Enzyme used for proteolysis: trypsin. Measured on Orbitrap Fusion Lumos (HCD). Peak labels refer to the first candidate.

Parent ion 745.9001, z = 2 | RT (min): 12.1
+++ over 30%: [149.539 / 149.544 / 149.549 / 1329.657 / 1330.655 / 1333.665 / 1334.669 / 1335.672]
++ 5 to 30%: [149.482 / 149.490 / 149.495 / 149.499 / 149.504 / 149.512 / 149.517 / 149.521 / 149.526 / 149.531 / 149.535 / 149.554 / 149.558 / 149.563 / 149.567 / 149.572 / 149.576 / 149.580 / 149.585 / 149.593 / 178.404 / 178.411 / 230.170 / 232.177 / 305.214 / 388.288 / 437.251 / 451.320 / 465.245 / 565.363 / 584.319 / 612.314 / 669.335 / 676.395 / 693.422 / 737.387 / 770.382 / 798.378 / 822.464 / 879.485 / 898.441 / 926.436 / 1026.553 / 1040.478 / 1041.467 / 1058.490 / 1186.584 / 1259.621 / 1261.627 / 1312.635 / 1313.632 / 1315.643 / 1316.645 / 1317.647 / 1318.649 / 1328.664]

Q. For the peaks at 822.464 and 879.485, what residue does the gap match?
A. gap=57.021; residue=glycine (G); residue mass=57.021

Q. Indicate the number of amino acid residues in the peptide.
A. Residues: 7.

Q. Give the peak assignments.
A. 451.320 is y1 +K[TMTpro] | 565.363 is y2 +N | 693.422 is y3 +Q | 822.464 is y4 +E | 879.485 is y5 +G | 1026.553 is y6 +F | 465.245 is b1 +[TMTpro]-C[Carbamidomethyl] | 612.314 is b2 +F | 669.335 is b3 +G | 798.378 is b4 +E | 926.436 is b5 +Q | 1040.478 is b6 +N | 676.395 is y3-NH3 | 437.251 is a1 | 584.319 is a2 | 770.382 is a4 | 898.441 is a5 | 737.387 is parent-NH3++ | 305.214 is cleaved tag

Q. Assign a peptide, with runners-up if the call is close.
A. [TMTpro]-C[Carbamidomethyl]FGEQNK[TMTpro]
Chance of being right: 0.99

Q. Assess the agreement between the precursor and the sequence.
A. By calculation the m/z is 745.8995, which means an error of +0.8 ppm.